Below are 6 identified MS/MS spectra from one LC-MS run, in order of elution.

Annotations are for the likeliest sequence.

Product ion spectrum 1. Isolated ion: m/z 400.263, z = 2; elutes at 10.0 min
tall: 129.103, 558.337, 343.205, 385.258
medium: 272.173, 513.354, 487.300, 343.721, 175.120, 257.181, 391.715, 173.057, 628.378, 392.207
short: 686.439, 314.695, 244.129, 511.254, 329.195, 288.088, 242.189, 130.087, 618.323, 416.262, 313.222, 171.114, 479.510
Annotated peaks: 558.337: y5, 487.300: y4, 343.721: y6++, 175.120: y1, 686.439: y6, 242.189: b2, 416.262: y3, 313.222: b3
Proposed peptides: {"LKAAIQR": "almost certain"}
Elemental formula: C35H66N12O9; Theoretical neutral mass: 798.5076 Da; Bond coverage: 5 of 6; Observed mass: 798.511 Da

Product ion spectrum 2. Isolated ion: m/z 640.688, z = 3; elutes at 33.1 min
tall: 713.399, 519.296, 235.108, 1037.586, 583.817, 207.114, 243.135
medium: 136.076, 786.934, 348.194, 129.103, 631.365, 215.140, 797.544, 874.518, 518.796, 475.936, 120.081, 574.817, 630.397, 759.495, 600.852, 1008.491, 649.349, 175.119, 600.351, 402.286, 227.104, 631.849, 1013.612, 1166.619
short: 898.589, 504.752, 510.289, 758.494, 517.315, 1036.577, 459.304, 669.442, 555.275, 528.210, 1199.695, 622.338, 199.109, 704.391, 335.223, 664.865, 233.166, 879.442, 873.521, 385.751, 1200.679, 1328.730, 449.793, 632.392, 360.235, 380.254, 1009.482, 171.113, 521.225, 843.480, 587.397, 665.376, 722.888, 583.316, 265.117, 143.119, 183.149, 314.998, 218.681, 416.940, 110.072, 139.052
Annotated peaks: 713.399: y12++, 235.108: b2, 207.114: a2, 136.076: Y immonium, 786.934: y13++, 348.194: b3, 129.103: y1-H2O, 797.544: y7, 120.081: F immonium, 600.852: y10++ 13C, 600.351: y10++, 1013.612: y9, 898.589: y8, 459.304: y4, 528.210: PEWD internal, 1199.695: y10, 704.391: y12-H2O++, 664.865: y11++, 1328.730: y11, 449.793: y8++, 360.235: y3, 843.480: y14++, 587.397: y5
Proposed peptides: {"AYLFPEWDTPIKVGRK": "almost certain"}
Elemental formula: C92H138N22O23; Theoretical neutral mass: 1919.0305 Da; Bond coverage: 11 of 15; Observed mass: 1919.042 Da

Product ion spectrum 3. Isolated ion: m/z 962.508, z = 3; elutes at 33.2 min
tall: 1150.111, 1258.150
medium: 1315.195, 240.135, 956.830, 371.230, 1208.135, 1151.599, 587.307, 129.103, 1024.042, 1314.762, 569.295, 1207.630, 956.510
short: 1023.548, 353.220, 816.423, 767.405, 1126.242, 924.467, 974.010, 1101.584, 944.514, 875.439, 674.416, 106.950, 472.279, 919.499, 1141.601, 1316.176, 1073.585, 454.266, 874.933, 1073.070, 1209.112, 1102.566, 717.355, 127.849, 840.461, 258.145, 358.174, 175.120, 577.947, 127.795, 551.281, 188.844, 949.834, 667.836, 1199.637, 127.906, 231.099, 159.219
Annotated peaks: 1150.111: y22++, 1258.150: y24++, 240.135: b2-H2O, 956.830: precursor-NH3+++, 371.230: b3, 1208.135: y23++ 13C, 587.307: b5, 1024.042: y19++ 13C, 569.295: b5-H2O, 1207.630: y23++, 956.510: precursor-H2O+++, 1023.548: y19++, 353.220: b3-H2O, 924.467: y17++, 974.010: y18++, 1101.584: y21++, 875.439: y16++ 13C, 472.279: b4, 919.499: y26+++, 1141.601: y22-NH3++, 454.266: b4-H2O, 874.933: y16++, 1073.070: y20++, 840.461: b8, 258.145: b2, 175.120: y1
Proposed peptides: {"EKITDPGVVVVSESGINSREDMLALAR": "highly likely"}
Elemental formula: C122H209N35O43S; Theoretical neutral mass: 2884.4964 Da; Bond coverage: 12 of 26; Observed mass: 2884.502 Da

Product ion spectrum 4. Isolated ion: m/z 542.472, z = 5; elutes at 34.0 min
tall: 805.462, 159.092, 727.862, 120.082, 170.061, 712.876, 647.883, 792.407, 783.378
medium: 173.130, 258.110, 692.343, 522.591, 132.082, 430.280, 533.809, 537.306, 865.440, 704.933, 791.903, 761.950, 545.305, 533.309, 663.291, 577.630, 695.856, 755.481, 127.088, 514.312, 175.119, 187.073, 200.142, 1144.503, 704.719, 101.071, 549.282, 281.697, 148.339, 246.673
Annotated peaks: 159.092: W immonium, 727.862: y13++, 120.082: F immonium, 792.407: y14++ 13C, 783.378: y14-NH3++, 258.110: DAA internal, 692.343: y12++, 430.280: y4, 865.440: y15++, 791.903: y14++, 545.305: y5, 175.119: y1, 101.071: Q immonium
Proposed peptides: {"WLAHDGLWFQAVEREHGMDAAIR": "highly likely"}
Elemental formula: C122H178N36O33S; Theoretical neutral mass: 2707.3078 Da; Bond coverage: 7 of 22; Observed mass: 2707.324 Da

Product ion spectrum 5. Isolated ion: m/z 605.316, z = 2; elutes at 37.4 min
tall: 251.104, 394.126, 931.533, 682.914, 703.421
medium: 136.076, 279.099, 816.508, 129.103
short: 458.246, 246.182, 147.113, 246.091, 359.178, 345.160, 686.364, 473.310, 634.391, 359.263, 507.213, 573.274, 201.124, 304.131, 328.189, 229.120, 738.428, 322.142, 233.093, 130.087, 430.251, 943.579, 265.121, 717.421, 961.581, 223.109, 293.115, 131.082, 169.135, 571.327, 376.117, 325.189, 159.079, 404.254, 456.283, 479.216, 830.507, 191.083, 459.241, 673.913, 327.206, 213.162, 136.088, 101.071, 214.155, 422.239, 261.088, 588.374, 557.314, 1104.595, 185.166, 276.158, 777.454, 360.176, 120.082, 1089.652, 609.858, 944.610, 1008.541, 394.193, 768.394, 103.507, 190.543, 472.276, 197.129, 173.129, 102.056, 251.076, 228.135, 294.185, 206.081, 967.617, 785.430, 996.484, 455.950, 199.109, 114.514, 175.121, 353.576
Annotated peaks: 251.104: a2, 394.126: b3, 931.533: y8, 703.421: y6, 136.076: Y immonium, 279.099: b2, 816.508: y7, 129.103: y1-H2O, 458.246: LVMN internal, 246.182: y2, 147.113: y1, 246.091: MN internal, 359.178: MNI internal, 345.160: VMN internal, 473.310: y4, 359.263: y3, 507.213: b4, 201.124: DL-CO internal, 328.189: DLV internal, 229.120: DL internal, 130.087: y1-NH3, 376.117: b3-H2O, 456.283: y4-NH3, 479.216: a4, 327.206: NIV internal, 213.162: LV internal, 261.088: b2-H2O, 185.166: LV-CO internal, 228.135: NI internal
Proposed peptides: {"DYDLVMNIVK": "almost certain"}
Elemental formula: C54H88N12O17S; Theoretical neutral mass: 1208.6111 Da; Bond coverage: 7 of 9; Observed mass: 1208.617 Da

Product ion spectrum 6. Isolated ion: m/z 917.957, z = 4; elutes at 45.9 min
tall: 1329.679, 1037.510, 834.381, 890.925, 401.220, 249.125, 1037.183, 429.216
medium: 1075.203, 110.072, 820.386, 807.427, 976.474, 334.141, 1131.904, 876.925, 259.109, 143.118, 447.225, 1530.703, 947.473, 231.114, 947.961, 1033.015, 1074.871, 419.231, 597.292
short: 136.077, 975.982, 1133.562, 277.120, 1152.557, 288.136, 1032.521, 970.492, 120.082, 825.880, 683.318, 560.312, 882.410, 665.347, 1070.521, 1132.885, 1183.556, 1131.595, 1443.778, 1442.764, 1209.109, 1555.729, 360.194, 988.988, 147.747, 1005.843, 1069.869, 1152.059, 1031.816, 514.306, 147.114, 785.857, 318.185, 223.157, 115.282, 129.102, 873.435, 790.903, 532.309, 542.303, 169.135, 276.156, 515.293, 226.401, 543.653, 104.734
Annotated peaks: 1329.679: y11, 1037.510: y26+++ 13C, 249.125: a2, 1037.183: y26+++, 429.216: b4-H2O, 1075.203: y27+++ 13C, 110.072: H immonium, 807.427: y7, 334.141: b3, 1131.904: b29+++, 259.109: b2-H2O, 447.225: b4, 1074.871: y27+++, 419.231: a4, 597.292: y5, 136.077: Y immonium, 1133.562: y9, 277.120: b2, 970.492: y8, 120.082: F immonium, 560.312: b5, 665.347: y11++, 1443.778: y12 13C, 1442.764: y12, 360.194: PVY internal, 147.114: y1, 318.185: FGI internal, 129.102: y1-H2O, 542.303: b5-H2O, 276.156: y2
Proposed peptides: {"EFGIIPGVTDREYYTNSFHIPVYYPISSFEK": "highly likely"}
Elemental formula: C174H246N38O50; Theoretical neutral mass: 3667.7875 Da; Bond coverage: 12 of 30; Observed mass: 3667.799 Da

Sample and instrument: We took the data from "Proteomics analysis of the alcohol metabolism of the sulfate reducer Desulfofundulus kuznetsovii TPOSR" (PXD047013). Sampled organism(s): Desulfofundulus sp. TPOSR. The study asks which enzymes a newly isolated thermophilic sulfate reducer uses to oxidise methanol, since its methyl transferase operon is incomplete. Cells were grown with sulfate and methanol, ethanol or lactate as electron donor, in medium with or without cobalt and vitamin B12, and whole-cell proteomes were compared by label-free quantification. Conditions of this sample: strain: TPOSR (DSM 110707); genome: GCF_011393055.1; material: cells; treatment: lactate (20 mM) as electron donor; time: mid-exponential phase. The sample was digested using trypsin. Instrument: Orbitrap Exploris 480, HCD.